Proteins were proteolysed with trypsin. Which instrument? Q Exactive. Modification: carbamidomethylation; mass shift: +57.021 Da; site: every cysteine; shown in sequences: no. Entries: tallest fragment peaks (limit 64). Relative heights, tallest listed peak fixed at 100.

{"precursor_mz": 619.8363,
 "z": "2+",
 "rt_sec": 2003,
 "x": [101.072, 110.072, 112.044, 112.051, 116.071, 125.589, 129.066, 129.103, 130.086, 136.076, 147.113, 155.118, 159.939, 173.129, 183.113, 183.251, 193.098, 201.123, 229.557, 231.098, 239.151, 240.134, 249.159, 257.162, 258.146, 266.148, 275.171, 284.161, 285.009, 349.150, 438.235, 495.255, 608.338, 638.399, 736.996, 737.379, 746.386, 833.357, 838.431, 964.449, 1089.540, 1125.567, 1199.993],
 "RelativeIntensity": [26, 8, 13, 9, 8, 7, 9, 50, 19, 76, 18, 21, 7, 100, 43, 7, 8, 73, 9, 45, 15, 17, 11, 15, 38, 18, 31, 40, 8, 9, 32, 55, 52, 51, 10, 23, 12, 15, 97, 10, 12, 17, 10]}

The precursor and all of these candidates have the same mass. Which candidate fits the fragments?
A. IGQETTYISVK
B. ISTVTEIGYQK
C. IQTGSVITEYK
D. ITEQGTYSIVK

ISTVTEIGYQK, listed as B. The counts of b and y ions that match are 2 for A, 9 for B, 2 for C and 2 for D.

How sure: 99%
Interpreted peaks: y1 +K at 147.113, y2 +Q at 275.171, y3 +Y at 438.235, y4 +G at 495.255, y5 +I at 608.338, y6 +E at 737.379, y7 +T at 838.431, y10 +STV at 1125.567, b2 +IS at 201.123, y1-H2O at 129.103, y1-NH3 at 130.086, y2-H2O at 257.162, y2-NH3 at 258.146, b2-H2O at 183.113, b3-H2O at 284.161, a2 at 173.129, internal TE at 231.098, internal GYQ at 349.150, immonium Q at 101.072, immonium Y at 136.076